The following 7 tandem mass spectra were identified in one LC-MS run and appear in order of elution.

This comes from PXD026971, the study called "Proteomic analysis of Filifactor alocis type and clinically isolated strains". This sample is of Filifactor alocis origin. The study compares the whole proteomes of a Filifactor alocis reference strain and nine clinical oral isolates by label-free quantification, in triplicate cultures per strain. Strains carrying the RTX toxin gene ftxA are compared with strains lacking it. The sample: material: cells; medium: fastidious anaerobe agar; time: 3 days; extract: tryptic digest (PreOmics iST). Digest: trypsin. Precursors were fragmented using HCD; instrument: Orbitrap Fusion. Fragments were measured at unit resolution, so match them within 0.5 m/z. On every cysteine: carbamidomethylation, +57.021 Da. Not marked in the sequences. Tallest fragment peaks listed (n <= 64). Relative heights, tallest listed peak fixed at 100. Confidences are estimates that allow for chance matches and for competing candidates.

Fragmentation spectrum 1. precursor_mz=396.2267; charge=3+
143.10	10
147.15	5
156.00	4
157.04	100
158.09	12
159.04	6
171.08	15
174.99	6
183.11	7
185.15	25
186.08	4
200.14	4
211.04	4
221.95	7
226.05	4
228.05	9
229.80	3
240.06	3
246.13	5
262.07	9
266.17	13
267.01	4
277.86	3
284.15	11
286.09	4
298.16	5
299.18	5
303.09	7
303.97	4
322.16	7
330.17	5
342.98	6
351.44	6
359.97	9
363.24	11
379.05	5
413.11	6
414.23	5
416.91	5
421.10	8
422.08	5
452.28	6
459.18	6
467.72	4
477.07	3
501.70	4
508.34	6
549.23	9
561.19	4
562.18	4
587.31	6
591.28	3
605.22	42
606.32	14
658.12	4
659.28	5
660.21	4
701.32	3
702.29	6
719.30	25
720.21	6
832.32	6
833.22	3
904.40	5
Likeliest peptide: AIVAINPSHHK
Match confidence: 99%
Lower-ranked matches: none close
Molecular formula: C53H87N17O14 | Explained intensity: 53% | Backbone bonds with an ion: 7 of 10 | Source protein: Cytosol non-specific dipeptidase (pepD, D6GRC1) | Protein positions: 263-273 | Residues whose order the peaks leave open: A1-I2, V3-A4
Assignments:
y1+	147.15
y3+	421.10
y4+	508.34
y5+	605.22
y5++	303.09
y6+	719.30
y6++	359.97
y7+	832.32
y9++	501.70
b2+	185.15
y10-H2O++	549.23
a2+	157.04
b3-H2O+ or y2-H2O+	266.17
y2+ or b3+	284.15
y5+ isotope	606.32
y6+ isotope	720.21
y7+ isotope	833.22

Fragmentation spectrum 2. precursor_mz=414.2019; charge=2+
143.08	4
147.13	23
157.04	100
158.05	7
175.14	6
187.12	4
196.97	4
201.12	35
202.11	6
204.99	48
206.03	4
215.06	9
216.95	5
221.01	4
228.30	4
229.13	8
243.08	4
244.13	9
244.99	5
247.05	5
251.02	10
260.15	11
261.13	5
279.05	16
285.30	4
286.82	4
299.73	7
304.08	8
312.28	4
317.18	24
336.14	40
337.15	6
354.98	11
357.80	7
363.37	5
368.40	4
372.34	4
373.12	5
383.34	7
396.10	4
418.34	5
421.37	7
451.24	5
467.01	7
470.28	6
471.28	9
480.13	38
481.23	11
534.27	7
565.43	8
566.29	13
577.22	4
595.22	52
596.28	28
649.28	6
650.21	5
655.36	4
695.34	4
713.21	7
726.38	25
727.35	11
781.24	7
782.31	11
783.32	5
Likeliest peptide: TMDYGLK
Match confidence: 99%
Lower-ranked matches: none close
Molecular formula: C36H58N8O12S | Explained intensity: 34% | Backbone bonds with an ion: 6 of 6 | Source protein: Beta propeller domain protein (HMPREF0389_01149, D6GSR2) | Protein positions: 132-138 | Residues whose order the peaks leave open: none
Assignments:
y1+	147.13
y2+	260.15
y3+	317.18
y4+	480.13
y5+	595.22
y6+	726.38
y5-H2O+	577.22
b2-H2O+	215.06
a2+	204.99
y4+ isotope	481.23
y6+ isotope	727.35

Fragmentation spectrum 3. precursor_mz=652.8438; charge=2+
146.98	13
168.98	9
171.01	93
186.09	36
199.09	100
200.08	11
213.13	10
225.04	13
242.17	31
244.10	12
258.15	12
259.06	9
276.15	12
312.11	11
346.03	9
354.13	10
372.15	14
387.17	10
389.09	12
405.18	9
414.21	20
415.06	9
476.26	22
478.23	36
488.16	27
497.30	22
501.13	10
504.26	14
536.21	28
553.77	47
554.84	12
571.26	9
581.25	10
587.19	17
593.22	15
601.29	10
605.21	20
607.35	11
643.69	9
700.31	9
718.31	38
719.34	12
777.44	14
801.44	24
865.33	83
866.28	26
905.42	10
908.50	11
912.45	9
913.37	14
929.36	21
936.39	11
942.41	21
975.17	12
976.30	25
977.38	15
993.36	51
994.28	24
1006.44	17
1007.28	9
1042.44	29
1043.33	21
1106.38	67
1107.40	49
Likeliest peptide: VVIQM(ox)LEAEEK
Match confidence: 99%
Lower-ranked matches: none close
Molecular formula: C56H97N13O20S | Explained intensity: 55% | Backbone bonds with an ion: 9 of 10 | Source protein: Co-chaperonin GroES (groES, D6GT66) | Protein positions: 10-20 | Residues whose order the peaks leave open: none
Assignments:
y1+	146.98
y2+	276.15
y3+	405.18
y4+	476.26
y5+	605.21
y6+	718.31
y7+	865.33
y8+	993.36
y8++	497.30
y9+	1106.38
y9++	553.77
b2+	199.09
b3+	312.11
b6+	700.31
y3-H2O+	387.17
a2+	171.01
a7+	801.44
b5+ or y5-H2O+	587.19
prec-H2O++	643.69
y6+ isotope	719.34
y7+ isotope	866.28
y8+ isotope	994.28
y9+ isotope	1107.40

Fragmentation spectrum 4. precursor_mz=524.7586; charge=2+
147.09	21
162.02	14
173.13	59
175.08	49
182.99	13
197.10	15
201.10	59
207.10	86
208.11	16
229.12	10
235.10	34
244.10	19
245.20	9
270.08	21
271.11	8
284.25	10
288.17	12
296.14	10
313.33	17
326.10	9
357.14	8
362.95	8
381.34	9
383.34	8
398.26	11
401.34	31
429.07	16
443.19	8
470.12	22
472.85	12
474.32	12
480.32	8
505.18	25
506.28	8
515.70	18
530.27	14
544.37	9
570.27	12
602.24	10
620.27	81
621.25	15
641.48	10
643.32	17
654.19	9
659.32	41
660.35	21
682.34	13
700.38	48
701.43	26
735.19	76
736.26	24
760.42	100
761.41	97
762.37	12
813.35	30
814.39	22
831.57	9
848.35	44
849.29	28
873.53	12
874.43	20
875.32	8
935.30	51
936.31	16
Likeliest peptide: LSLDDGCLR
Match confidence: 99%
Lower-ranked matches: none close
Molecular formula: C42H73N13O16S | Explained intensity: 40% | Backbone bonds with an ion: 7 of 8 | Source protein: Transcriptional regulator, Fur family (HMPREF0389_00964, D6GQI9) | Protein positions: 79-87 | Residues whose order the peaks leave open: G6-C7
Assignments:
y1+	175.08
y2+	288.17
y4+	505.18
y5+	620.27
y6+	735.19
y7+	848.35
y8+	935.30
b2+	201.10
b5+	544.37
b8+	874.43
y5-H2O+	602.24
b2-H2O+	182.99
b3-H2O+	296.14
a2+	173.13
prec-H2O++	515.70
y4+ isotope	506.28
y5+ isotope	621.25
y6+ isotope	736.26
y7+ isotope	849.29
b8+ isotope	875.32
y8+ isotope	936.31

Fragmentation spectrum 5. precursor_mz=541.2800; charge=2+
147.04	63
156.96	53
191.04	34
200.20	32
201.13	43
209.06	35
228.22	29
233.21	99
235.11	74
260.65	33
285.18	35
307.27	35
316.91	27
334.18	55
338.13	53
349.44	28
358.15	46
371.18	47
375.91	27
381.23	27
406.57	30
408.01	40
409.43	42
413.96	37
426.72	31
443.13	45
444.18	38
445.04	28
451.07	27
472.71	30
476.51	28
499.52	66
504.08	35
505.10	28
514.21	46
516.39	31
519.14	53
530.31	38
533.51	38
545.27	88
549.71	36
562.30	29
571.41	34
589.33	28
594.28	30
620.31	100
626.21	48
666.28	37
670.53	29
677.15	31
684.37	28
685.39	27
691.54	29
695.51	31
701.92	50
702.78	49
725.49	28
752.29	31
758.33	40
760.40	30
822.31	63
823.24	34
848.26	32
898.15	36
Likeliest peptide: (pyro)-QPEAQGDIIK
Match confidence: 95%
Lower-ranked matches: none close
Molecular formula: C47H76N12O17 | Explained intensity: 17% | Backbone bonds with an ion: 6 of 9 | Source protein: ATP synthase subunit c (atpE, D6GTQ5) | Protein positions: 55-64 | Residues whose order the peaks leave open: Q1-P2, A4-Q5, D7-I8
Assignments:
y1+	147.04
y5+	545.27
b2+	209.06
b3+	338.13
b6+	594.28
b8+	822.31
b2-H2O+	191.04
a4+	381.23
b8+ isotope	823.24

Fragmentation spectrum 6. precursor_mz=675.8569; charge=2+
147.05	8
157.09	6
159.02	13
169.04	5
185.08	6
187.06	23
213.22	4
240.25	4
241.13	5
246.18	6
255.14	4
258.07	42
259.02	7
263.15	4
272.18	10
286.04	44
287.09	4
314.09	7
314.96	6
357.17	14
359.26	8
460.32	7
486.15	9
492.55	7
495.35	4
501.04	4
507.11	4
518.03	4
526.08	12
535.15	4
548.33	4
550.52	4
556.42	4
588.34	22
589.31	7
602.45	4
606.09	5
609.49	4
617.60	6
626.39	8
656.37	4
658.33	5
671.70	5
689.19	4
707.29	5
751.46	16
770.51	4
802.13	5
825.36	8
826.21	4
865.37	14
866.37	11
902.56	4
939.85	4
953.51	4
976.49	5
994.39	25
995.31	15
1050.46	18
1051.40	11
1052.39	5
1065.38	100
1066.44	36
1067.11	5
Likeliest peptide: VWAENYGATIVK
Match confidence: 99%
Lower-ranked matches: none close
Molecular formula: C63H95N15O18 | Explained intensity: 59% | Backbone bonds with an ion: 10 of 11 | Source protein: Cyclic-di-AMP phosphodiesterase (HMPREF0389_01693, E8RK94) | Protein positions: 215-226 | Residues whose order the peaks leave open: G7-A8
Assignments:
y1+	147.05
y2+	246.18
y3+	359.26
y4+	460.32
y6+	588.34
y7+	751.46
y8+	865.37
y9+	994.39
y10+	1065.38
y11++	626.39
b2+	286.04
b3+	357.17
b4+	486.15
y9-H2O+	976.49
a2+	258.07
immonium W	159.02
y6+ isotope	589.31
y9+ isotope	995.31
y10+ isotope	1066.44

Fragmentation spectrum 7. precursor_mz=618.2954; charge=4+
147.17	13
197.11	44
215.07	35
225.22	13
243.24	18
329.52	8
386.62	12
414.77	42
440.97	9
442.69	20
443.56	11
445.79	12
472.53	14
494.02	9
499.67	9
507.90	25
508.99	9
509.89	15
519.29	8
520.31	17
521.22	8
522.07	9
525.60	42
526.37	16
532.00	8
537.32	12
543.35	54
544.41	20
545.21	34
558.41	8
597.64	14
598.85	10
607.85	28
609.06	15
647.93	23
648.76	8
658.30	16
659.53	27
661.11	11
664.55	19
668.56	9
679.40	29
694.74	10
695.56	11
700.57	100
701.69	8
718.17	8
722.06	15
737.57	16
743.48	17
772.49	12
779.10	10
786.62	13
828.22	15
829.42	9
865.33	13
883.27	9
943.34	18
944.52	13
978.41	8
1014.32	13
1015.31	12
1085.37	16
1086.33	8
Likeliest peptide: EIEPERELM(ox)LEAADGLHDCVK
Match confidence: 99%
Lower-ranked matches: none close
Molecular formula: C103H168N28O38S2 | Explained intensity: 43% | Backbone bonds with an ion: 11 of 20 | Source protein: 4Fe-4S binding domain protein (HMPREF0389_01130, D6GSP3) | Protein positions: 417-437 | Residues whose order the peaks leave open: E1-I2, P4-E7, L8-M9, G15-L16, H17-V20
Assignments:
y1+	147.17
y5+	658.30
y7+	828.22
y7++	414.77
y8+	943.34
y9+	1014.32
y9++	507.90
y10+	1085.37
y10++	543.35
y11++	607.85
y12++	664.55
y18+++	700.57
y19+++	743.48
b2+	243.24
b7+	883.27
b7-H2O+	865.33
b8-H2O+	978.41
a2+	215.07
y8+ isotope	944.52
y10+ isotope	1086.33